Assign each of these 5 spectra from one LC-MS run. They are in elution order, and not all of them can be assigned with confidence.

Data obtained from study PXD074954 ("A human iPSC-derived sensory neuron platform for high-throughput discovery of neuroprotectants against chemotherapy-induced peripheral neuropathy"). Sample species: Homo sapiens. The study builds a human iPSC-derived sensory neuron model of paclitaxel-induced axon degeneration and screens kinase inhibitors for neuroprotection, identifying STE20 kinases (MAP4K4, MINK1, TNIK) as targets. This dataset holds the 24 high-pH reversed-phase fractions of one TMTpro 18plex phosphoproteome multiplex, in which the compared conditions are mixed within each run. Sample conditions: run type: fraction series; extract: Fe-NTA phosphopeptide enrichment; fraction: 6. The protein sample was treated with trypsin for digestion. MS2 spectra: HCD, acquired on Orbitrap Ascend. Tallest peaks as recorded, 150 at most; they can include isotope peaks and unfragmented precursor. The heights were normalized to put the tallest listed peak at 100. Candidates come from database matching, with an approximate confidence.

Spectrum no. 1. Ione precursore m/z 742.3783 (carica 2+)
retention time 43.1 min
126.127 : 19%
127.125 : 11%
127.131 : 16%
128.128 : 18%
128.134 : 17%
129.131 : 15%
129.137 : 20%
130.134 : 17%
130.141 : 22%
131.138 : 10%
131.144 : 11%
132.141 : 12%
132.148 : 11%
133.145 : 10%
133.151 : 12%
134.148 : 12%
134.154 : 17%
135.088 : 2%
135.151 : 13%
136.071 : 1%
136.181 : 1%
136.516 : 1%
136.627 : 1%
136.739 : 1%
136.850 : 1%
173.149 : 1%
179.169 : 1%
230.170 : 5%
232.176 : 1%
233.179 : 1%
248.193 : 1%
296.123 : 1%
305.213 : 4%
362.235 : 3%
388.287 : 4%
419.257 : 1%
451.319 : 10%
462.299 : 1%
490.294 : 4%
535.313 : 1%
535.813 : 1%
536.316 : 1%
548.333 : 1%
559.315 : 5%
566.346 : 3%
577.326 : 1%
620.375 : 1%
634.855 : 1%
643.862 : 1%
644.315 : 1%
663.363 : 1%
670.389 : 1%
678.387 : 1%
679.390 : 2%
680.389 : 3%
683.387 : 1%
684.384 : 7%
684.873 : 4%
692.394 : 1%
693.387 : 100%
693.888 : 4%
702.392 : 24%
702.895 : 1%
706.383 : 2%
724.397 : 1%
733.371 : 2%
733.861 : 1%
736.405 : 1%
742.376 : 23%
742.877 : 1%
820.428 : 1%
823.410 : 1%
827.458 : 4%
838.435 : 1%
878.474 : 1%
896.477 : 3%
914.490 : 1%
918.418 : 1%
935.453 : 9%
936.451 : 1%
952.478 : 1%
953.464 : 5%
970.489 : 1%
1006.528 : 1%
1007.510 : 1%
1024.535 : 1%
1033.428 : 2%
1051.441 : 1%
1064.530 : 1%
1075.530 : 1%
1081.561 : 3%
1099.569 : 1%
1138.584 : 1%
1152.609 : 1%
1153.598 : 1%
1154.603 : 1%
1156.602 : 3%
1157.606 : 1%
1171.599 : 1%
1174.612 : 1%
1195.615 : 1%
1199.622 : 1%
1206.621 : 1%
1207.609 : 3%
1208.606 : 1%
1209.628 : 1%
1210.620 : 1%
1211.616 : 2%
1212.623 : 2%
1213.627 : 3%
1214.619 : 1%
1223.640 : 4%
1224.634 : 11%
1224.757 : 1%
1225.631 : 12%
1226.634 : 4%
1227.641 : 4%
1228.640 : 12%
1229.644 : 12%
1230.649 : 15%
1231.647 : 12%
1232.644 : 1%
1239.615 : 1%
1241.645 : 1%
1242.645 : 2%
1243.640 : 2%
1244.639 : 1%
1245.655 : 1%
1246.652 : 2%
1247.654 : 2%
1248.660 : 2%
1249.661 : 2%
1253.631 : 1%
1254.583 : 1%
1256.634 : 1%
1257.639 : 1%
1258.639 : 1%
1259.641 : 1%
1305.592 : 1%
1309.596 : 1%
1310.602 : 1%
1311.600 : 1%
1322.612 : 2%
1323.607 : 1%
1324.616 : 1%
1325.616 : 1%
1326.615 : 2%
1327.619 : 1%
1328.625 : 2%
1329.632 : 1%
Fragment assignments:
tag reporter: 126.13
tag reporter: 127.13
tag reporter: 127.13
tag reporter: 128.13
tag reporter: 128.13
tag reporter: 129.13
tag reporter: 129.14
tag reporter: 130.13
tag reporter: 130.14
tag reporter: 131.14
tag reporter: 131.14
tag reporter: 132.14
tag reporter: 132.15
tag reporter: 133.15
tag reporter: 133.15
tag reporter: 134.15
tag reporter: 134.15
tag reporter: 135.15
cleaved tag: 305.21
b1: 362.24
y1: 451.32
a2: 462.30
b2: 490.29
y2-H2O: 548.33
b3-H3PO4: 559.32
y2: 566.35
y3-NH3: 663.36
y3: 680.39
prec-H3PO4^2: 693.39
prec-H3PO4^2+i: 693.89
b4-H3PO4: 706.38
prec-H2O^2: 733.37
prec-NH3^2: 733.86
prec^2: 742.38
prec^2+i: 742.88
b5-H3PO4: 820.43
y4: 827.46
y5-H3PO4: 896.48
b6-H3PO4: 935.45
b6-H3PO4+i: 936.45
y6-H3PO4: 1024.54
b6: 1033.43
First choice: (tmtpro)-GQS(ph)FNDK(tmtpro) (99%)

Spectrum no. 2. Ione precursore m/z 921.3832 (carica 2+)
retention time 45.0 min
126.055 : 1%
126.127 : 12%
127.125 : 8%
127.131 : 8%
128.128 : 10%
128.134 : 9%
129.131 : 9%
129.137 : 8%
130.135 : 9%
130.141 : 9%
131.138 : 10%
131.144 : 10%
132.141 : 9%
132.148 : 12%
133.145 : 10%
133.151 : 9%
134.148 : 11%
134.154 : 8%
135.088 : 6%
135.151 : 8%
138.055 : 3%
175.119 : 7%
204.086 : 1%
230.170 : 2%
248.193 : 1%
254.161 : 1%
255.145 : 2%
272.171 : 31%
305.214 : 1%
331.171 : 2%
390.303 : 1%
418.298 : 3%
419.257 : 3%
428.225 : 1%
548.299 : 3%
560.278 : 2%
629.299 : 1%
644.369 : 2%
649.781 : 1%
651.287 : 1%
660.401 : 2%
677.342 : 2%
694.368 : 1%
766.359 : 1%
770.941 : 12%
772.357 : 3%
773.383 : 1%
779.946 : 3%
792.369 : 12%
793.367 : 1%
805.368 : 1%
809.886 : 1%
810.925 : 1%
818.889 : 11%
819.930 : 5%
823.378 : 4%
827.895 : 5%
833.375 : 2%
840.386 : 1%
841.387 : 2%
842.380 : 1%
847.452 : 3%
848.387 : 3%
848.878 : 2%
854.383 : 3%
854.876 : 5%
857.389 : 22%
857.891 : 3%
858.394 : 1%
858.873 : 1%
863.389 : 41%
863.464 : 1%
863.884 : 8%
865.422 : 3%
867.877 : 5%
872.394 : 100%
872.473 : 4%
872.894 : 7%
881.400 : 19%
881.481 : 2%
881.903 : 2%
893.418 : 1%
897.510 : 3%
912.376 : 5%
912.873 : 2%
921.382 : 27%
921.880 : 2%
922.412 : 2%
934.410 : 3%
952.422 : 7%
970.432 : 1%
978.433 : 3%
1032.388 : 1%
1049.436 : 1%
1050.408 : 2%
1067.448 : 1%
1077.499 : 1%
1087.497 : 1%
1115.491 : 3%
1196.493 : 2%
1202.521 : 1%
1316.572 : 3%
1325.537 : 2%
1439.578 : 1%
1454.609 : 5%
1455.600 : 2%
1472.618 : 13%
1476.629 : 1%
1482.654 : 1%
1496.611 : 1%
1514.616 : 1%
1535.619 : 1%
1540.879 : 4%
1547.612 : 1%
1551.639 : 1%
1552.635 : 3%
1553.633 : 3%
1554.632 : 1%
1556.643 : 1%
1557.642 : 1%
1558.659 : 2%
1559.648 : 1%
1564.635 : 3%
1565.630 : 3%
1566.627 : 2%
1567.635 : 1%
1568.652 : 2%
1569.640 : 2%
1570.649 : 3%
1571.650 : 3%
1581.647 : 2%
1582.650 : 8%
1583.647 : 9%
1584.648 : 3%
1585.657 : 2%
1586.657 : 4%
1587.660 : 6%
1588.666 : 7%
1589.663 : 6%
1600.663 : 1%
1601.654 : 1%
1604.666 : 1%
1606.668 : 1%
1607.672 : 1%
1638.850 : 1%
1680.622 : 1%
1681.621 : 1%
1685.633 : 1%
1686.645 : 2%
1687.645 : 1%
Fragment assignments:
tag reporter: 126.13
tag reporter: 127.13
tag reporter: 127.13
tag reporter: 128.13
tag reporter: 128.13
tag reporter: 129.13
tag reporter: 129.14
tag reporter: 130.14
tag reporter: 130.14
tag reporter: 131.14
tag reporter: 131.14
tag reporter: 132.14
tag reporter: 132.15
tag reporter: 133.15
tag reporter: 133.15
tag reporter: 134.15
tag reporter: 134.15
tag reporter: 135.15
y1: 175.12
y2-H2O: 254.16
y2-NH3: 255.15
y2: 272.17
cleaved tag: 305.21
b1: 419.26
y4-H3PO4: 428.23
b2: 548.30
y6-H3PO4: 629.30
b9-H2O^2: 649.78
b3: 677.34
y7-H3PO4: 766.36
b4: 792.37
b4+i: 793.37
y8-H3PO4: 823.38
prec-H3PO4^2: 872.39
prec-H3PO4^2+i: 872.89
prec-H2O^2: 912.38
prec-H2O^2+i: 912.87
prec^2: 921.38
prec^2+i: 921.88
y9-H3PO4: 952.42
b6: 978.43
y9-H2O: 1032.39
y9: 1050.41
y10-H3PO4: 1067.45
a7: 1087.50
b7: 1115.49
y11-H3PO4: 1196.49
b8: 1202.52
b9: 1316.57
y12-H3PO4: 1325.54
b11-H3PO4: 1472.62
First choice: (tmtpro)-NEEDEGHSNSS(ph)PR (90%) or (tmtpro)-NEEDEGHSNS(ph)SPR (10%)
Localization is not certain.

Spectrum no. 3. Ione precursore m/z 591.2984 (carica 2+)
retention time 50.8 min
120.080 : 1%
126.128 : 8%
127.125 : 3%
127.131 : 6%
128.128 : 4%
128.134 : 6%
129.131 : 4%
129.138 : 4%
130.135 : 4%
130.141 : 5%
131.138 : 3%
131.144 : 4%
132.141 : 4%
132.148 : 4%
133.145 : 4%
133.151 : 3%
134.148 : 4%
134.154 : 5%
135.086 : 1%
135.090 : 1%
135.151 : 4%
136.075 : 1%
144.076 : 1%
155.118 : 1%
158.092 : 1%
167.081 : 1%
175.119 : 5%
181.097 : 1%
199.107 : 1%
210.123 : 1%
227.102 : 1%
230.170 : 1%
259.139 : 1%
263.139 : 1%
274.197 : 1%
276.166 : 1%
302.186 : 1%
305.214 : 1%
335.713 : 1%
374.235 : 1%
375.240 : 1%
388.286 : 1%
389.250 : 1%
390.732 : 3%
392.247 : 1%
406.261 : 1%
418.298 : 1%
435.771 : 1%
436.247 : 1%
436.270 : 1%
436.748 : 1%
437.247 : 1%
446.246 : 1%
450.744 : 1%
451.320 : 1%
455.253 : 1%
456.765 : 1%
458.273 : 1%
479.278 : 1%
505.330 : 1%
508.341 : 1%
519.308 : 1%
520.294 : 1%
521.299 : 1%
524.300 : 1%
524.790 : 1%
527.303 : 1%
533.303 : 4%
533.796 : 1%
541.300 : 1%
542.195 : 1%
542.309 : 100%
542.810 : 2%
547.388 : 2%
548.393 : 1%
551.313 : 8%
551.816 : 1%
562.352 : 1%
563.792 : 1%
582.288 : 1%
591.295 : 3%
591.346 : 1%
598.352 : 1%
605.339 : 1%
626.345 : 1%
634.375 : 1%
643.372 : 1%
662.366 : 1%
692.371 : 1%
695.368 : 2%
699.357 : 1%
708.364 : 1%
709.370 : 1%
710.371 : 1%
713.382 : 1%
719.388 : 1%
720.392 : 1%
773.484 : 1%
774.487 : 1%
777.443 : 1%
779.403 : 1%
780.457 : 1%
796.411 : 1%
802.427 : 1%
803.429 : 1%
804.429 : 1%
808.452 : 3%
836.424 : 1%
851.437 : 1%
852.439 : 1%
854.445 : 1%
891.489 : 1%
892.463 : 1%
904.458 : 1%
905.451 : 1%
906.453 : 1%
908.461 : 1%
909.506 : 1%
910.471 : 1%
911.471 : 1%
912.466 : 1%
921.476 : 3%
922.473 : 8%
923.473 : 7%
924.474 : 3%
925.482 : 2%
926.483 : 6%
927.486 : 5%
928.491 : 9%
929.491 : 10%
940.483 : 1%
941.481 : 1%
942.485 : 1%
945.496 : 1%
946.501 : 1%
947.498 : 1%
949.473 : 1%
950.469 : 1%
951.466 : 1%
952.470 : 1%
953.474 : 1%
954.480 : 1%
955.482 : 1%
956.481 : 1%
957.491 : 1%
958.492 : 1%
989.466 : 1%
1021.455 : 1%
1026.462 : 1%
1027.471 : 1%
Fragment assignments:
imm. F: 120.08
tag reporter: 126.13
tag reporter: 127.13
tag reporter: 127.13
tag reporter: 128.13
tag reporter: 128.13
tag reporter: 129.13
tag reporter: 129.14
tag reporter: 130.14
tag reporter: 130.14
tag reporter: 131.14
tag reporter: 131.14
tag reporter: 132.14
tag reporter: 132.15
tag reporter: 133.15
tag reporter: 133.15
tag reporter: 134.15
tag reporter: 134.15
tag reporter: 135.15
y1-NH3: 158.09
y1: 175.12
y2-NH3: 259.14
y2: 276.17
cleaved tag: 305.21
y3: 389.25
y4-H2O: 458.27
prec-H3PO4^2: 542.31
prec-H3PO4^2+i: 542.81
prec-H2O^2: 582.29
prec^2: 591.30
y5-H2O: 605.34
y6-H2O: 692.37
b4-H3PO4: 695.37
y6: 710.37
b5-H3PO4: 808.45
b6-H3PO4: 909.51
b6-H2O: 989.47
First choice: (tmtpro)-S(ph)SFSITR (45%) or (tmtpro)-SSFS(ph)ITR (30%) or (tmtpro)-SS(ph)FSITR (25%)
Localization is not certain.

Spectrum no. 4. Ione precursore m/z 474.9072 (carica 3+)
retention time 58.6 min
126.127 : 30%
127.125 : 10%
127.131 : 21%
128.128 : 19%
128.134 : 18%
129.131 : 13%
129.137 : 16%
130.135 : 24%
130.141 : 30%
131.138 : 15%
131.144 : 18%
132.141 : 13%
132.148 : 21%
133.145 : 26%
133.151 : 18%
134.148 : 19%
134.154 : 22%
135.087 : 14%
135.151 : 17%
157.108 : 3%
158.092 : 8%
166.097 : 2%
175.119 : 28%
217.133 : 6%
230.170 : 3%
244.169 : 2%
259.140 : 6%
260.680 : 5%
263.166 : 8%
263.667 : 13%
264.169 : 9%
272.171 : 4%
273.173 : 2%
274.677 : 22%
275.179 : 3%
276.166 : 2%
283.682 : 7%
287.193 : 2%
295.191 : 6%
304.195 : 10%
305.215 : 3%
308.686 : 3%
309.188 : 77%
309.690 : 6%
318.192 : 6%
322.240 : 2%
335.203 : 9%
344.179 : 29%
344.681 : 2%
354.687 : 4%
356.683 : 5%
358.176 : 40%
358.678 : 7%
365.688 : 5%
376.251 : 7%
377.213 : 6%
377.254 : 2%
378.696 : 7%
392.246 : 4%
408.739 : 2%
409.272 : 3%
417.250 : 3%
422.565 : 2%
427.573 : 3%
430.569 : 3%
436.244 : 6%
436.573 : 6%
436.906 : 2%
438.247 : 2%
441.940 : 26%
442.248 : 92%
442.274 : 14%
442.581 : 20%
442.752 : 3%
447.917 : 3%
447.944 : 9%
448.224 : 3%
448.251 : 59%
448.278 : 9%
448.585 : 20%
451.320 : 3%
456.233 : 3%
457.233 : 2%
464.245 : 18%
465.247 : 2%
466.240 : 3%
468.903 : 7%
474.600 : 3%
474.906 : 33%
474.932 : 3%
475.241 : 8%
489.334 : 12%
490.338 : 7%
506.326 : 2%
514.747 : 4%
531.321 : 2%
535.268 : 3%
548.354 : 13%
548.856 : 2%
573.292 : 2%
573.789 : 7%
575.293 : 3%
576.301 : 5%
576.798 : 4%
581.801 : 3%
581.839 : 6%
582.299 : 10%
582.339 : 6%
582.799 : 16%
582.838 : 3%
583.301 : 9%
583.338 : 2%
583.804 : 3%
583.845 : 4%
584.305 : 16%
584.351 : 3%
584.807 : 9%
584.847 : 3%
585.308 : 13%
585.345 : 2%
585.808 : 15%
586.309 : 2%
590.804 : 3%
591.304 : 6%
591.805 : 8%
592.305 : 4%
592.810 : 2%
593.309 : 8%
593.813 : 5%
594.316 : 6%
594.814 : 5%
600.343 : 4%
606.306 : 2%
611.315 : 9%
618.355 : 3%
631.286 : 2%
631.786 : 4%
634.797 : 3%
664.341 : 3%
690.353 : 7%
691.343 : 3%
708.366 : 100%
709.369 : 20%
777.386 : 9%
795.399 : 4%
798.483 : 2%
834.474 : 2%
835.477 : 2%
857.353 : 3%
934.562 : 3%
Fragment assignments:
tag reporter: 126.13
tag reporter: 127.13
tag reporter: 127.13
tag reporter: 128.13
tag reporter: 128.13
tag reporter: 129.13
tag reporter: 129.14
tag reporter: 130.14
tag reporter: 130.14
tag reporter: 131.14
tag reporter: 131.14
tag reporter: 132.14
tag reporter: 132.15
tag reporter: 133.15
tag reporter: 133.15
tag reporter: 134.15
tag reporter: 134.15
tag reporter: 135.15
y1-H2O: 157.11
y1-NH3: 158.09
y1: 175.12
y2-NH3: 259.14
b2^2: 274.68
b2^2+i: 275.18
y2: 276.17
cleaved tag: 305.22
b3-H3PO4^2: 309.19
b3-H3PO4^2+i: 309.69
y6^2: 354.69
b3^2: 358.18
b3^2+i: 358.68
y3: 377.21
b1: 392.25
prec-H3PO4^3: 442.25
prec-H3PO4^3+i: 442.58
y4: 464.25
y4+i: 465.25
prec-H2O^3: 468.90
prec^3: 474.91
prec^3+i: 475.24
b6-H2O^2: 514.75
b2-NH3: 531.32
y5-H2O: 593.31
y5-H2O+i: 594.32
y5: 611.32
y6-H2O: 690.35
y6-NH3: 691.34
y6: 708.37
y6+i: 709.37
y7-H3PO4: 777.39
y7-H2O: 857.35
First choice: (tmtpro)-SRS(ph)PFSTTR (99%)

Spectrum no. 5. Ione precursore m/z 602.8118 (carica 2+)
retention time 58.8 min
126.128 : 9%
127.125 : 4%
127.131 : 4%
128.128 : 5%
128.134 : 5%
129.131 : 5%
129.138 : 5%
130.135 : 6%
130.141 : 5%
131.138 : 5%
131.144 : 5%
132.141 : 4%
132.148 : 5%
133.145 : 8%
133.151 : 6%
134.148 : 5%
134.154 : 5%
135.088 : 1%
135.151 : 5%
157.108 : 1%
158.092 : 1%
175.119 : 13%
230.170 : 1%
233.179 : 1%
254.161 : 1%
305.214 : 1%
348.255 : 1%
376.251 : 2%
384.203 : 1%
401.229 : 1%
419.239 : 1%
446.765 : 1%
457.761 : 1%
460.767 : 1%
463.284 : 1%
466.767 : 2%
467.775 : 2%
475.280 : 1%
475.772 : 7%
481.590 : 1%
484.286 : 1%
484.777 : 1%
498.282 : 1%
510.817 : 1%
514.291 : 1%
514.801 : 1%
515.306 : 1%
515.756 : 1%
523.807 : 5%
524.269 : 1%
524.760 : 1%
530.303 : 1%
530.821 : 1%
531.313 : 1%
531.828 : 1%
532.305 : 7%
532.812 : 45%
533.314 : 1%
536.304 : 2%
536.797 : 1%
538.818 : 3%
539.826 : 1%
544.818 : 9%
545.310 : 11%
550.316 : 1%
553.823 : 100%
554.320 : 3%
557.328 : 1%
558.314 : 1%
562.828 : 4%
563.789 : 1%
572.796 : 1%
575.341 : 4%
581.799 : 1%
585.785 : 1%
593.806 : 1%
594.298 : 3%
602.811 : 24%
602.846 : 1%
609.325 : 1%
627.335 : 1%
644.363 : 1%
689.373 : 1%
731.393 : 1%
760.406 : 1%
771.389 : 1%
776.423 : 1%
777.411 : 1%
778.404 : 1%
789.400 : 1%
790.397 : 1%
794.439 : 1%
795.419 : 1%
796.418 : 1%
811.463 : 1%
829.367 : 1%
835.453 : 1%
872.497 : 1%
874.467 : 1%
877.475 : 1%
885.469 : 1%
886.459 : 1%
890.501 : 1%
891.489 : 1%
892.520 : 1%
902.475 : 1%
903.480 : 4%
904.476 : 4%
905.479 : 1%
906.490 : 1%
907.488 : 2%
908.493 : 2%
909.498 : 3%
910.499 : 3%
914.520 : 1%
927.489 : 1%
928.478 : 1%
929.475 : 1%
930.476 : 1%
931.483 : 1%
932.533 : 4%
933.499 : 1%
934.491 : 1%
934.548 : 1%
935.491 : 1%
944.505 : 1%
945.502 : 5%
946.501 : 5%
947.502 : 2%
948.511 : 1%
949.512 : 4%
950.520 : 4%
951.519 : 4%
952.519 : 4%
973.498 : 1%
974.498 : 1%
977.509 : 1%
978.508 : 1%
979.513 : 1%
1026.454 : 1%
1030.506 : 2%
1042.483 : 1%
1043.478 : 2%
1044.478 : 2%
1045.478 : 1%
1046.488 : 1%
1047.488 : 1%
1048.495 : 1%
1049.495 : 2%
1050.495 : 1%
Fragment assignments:
tag reporter: 126.13
tag reporter: 127.13
tag reporter: 127.13
tag reporter: 128.13
tag reporter: 128.13
tag reporter: 129.13
tag reporter: 129.14
tag reporter: 130.14
tag reporter: 130.14
tag reporter: 131.14
tag reporter: 131.14
tag reporter: 132.14
tag reporter: 132.15
tag reporter: 133.15
tag reporter: 133.15
tag reporter: 134.15
tag reporter: 134.15
tag reporter: 135.15
y1-H2O: 157.11
y1-NH3: 158.09
y1: 175.12
cleaved tag: 305.21
a1: 348.26
b1: 376.25
int. PFR: 401.23
b2: 463.28
b6-H3PO4^2: 466.77
b6^2: 515.76
b3-H3PO4: 532.31
prec-H3PO4^2: 553.82
prec-H3PO4^2+i: 554.32
y4-H2O: 557.33
y4-NH3: 558.31
y4: 575.34
prec-H2O^2: 593.81
prec-NH3^2: 594.30
prec^2: 602.81
y5-H3PO4: 644.36
y6-H3PO4: 731.39
b5-H3PO4: 776.42
y6: 829.37
b6-H3PO4: 932.53
b6: 1030.51
First choice: (tmtpro)-ASS(ph)PFRR (85%) or (tmtpro)-ASS(ph)RPFR (15%)
More than one sequence is compatible with the scan.